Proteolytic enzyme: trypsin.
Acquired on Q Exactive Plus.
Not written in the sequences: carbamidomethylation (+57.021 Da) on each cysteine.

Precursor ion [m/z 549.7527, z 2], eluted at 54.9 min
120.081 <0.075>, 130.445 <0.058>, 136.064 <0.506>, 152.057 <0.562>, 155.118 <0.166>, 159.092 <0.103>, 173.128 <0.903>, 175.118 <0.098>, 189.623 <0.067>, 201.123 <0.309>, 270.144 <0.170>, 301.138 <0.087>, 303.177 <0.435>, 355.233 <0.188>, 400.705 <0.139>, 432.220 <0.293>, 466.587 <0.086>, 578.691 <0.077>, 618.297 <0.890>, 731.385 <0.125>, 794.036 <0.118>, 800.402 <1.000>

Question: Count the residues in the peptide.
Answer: Its length is 8 residues.

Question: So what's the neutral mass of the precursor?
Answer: 1097.491 Da, which is the difference m/z − 1.00728 multiplied by 2.

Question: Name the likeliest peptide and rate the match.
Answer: SLS(+79.97)LWEQR
P(correct): 0.99

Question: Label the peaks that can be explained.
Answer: y_1 175.118 | y_2 303.177 | y_3 432.220 | y_4 618.297 | y_5 731.385 | b_2 201.123 | y_4-NH3^2 301.138 | y_6-H3PO4 800.402 | y_6-H3PO4^2 400.705 | b_3-H3PO4 270.144 | a_2 173.128 | immonium W 159.092

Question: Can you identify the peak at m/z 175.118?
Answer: m/z 175.118 is due to y_1, that is, the last residue (R), charge 1+.

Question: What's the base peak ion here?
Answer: That's y_6-H3PO4 at m/z 800.402, in other words the last 6 residues (SLWEQR), charge 1+ after loss of phosphoric acid.